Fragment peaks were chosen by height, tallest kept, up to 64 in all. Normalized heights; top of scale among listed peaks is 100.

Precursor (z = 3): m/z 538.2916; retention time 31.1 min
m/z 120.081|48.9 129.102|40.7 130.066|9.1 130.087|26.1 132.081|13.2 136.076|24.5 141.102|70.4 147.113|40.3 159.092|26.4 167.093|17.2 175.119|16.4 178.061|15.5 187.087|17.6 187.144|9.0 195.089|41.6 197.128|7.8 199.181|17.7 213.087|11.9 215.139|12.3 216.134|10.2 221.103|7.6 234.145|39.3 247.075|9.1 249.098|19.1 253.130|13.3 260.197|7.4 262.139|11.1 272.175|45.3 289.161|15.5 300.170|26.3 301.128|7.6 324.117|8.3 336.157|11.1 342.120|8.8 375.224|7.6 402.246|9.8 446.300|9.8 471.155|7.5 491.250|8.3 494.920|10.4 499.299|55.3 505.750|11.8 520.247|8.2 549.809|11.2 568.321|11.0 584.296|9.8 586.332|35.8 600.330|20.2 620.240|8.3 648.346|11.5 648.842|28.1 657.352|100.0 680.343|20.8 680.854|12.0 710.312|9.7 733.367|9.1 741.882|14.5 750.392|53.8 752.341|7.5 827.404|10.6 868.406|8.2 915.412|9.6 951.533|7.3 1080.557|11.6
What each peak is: y1 +K = 147.113 | y2 +S = 234.145 | y4 +LV = 446.300 | y8 = 951.533 | y9++ +F = 549.809 | y10++ +T = 600.330 | y11++ +N = 657.352 | y12++ +W = 750.392 | b2 +LW = 300.170 | b9++ = 584.296 | y1-H2O = 129.102 | y1-NH3 = 130.087 | y2-H2O = 216.134 | y4-NH3++ = 215.139 | y11-H2O++ = 648.346 | y11-NH3++ = 648.842 | y12-NH3++ = 741.882 | a2 = 272.175 | internal PD = 213.087 | internal WN = 301.128 | imm F = 120.081 | imm W = 159.092
First choice: LWNTFHRPDLVSK
Certainty: confident
Modifications: none
Calculated monoisotopic mass: 1611.8522 Da
Share of listed intensity explained: 48%
Bonds covered: 8 of 12
From protein: NADP-dependent oxidoreductase domain-containing protein (PSYICH_LOCUS5853, A0A9P0GD85)

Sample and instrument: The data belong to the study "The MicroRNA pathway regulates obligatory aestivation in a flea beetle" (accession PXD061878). Species: Psylliodes chrysocephalus. The sample: material: whole body, adult females (pool of 4). Digestion of the proteins employed trypsin. Run on Q Exactive, fragmented with HCD.